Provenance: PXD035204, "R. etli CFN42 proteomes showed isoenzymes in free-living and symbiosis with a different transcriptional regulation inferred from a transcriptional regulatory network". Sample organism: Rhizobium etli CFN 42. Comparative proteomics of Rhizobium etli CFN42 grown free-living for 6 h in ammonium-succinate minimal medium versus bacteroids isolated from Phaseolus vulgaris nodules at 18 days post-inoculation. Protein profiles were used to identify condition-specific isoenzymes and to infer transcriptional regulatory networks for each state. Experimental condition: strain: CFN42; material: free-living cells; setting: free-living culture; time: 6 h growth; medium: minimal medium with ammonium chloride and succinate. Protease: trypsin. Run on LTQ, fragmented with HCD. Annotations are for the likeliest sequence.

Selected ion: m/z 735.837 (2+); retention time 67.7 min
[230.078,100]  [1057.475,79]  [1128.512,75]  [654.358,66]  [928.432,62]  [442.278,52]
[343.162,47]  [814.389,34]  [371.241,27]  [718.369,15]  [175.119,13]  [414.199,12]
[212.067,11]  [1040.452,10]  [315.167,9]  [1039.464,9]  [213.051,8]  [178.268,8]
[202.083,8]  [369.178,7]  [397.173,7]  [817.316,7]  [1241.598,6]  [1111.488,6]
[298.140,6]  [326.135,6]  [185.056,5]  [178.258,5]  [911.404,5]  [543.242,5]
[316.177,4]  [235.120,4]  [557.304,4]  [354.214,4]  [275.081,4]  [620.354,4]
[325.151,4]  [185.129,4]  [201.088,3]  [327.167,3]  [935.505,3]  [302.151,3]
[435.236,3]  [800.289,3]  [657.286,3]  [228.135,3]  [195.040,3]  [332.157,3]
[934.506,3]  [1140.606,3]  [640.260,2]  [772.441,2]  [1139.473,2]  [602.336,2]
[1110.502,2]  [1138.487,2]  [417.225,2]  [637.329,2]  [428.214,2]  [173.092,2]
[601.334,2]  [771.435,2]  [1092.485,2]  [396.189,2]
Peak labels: {"173.092": "internal AE-CO", "175.119": "y1", "185.129": "internal LA", "201.088": "internal AE", "202.083": "a2", "212.067": "b2-H2O", "213.051": "b2-NH3", "228.135": "internal NL", "230.078": "b2", "275.081": "internal NC(+57.02)", "315.167": "a3", "325.151": "b3-H2O", "326.135": "b3-NH3", "343.162": "b3", "354.214": "y3-NH3", "371.241": "y3", "396.189": "b4-H2O", "397.173": "b4-NH3", "414.199": "b4", "428.214": "internal NLAE", "442.278": "y4", "543.242": "b5", "557.304": "y5", "637.329": "y6-NH3", "640.260": "b6-NH3", "654.358": "y6", "657.286": "b6", "800.289": "b7-NH3", "814.389": "y7", "817.316": "b7", "911.404": "y8-NH3", "928.432": "y8", "1039.464": "y9-H2O", "1040.452": "y9-NH3", "1057.475": "y9", "1110.502": "y10-H2O", "1111.488": "y10-NH3", "1128.512": "y10", "1241.598": "y11"}
Peptide: DNLAENC(+57.02)PDAPVR (high)
PTMs: carbamidomethylation on C7
Share of listed intensity explained: 88%
Cleavages seen: 10 of 12
Protein's organism: Rhizobium etli
Observed mass: 1469.659 Da
Order not fixed by the main ion series: D1-N2, P11-V12